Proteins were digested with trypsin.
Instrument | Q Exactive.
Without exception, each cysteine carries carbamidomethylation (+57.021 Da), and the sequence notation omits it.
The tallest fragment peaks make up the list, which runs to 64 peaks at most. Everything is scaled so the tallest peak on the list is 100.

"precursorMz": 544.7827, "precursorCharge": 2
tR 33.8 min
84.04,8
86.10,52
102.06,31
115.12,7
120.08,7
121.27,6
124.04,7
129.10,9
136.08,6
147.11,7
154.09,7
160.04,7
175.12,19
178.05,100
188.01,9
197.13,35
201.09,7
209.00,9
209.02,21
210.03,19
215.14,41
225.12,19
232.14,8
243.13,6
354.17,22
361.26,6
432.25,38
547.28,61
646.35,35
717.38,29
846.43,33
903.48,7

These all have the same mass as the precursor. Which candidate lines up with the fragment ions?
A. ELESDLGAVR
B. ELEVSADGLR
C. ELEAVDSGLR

C; ELEAVDSGLR. How many b and y ions match? 4 for A, 4 for B and 7 for C.

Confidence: 99%
Fragment assignments: 547.28 -> y5+ | 86.10 -> imm(L/I) | 215.14 -> a2+ | 432.25 -> y4+ | 646.35 -> y6+ | 846.43 -> y8+ | 102.06 -> a1+ | 717.38 -> y7+ | 354.17 -> b3-H2O+ | 175.12 -> y1+ | 225.12 -> b2-H2O+ | 84.04 -> imm(E-H2O) | 201.09 -> internal EA | 243.13 -> b2+